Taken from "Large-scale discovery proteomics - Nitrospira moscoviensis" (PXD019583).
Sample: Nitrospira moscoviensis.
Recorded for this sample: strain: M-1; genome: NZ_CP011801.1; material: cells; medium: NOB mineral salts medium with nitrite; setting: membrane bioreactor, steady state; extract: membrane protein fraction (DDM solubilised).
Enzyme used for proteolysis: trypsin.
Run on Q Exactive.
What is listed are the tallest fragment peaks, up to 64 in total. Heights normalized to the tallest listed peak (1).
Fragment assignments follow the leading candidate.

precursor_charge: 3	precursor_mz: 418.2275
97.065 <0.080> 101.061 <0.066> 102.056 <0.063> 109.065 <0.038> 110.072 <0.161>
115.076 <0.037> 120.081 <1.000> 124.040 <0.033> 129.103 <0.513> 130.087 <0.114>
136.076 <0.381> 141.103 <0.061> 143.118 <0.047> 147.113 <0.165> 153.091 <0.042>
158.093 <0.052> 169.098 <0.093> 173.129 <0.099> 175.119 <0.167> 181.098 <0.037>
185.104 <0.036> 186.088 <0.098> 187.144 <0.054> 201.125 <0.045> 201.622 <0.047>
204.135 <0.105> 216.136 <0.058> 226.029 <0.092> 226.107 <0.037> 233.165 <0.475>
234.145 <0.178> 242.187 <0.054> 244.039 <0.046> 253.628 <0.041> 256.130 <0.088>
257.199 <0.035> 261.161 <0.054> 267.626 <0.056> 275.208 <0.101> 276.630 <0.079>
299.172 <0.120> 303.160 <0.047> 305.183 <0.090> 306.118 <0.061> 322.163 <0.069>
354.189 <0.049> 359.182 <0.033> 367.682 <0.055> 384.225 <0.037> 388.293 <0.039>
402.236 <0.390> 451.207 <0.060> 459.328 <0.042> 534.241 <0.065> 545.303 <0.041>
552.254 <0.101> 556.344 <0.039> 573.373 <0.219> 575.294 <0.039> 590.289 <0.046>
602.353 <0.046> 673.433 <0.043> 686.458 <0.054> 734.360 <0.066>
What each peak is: {"y1+ +K": 147.113, "y2+ +S": 234.145, "y3+ +A": 305.183, "y4+ +P": 402.236, "y4++": 201.622, "y6+ +TV": 602.353, "b1+ +(fo)-R": 185.104, "b2+ +H": 322.163, "b3+ +E": 451.207, "b3++": 226.107, "b4+ +T": 552.254, "b4++": 276.630, "y1-H2O+": 129.103, "y1-NH3+": 130.087, "y2-H2O+": 216.136, "y4-H2O+": 384.225, "b4-H2O+": 534.241, "b4-H2O++": 267.626, "b6-H2O+": 734.360, "b6-H2O++": 367.682, "int PAS": 256.130, "immonium E": 102.056, "immonium H": 110.072}
Hits: {"(fo)-RHETVTVPASK": "70%"}
Precursor neutral mass: 1251.661 Da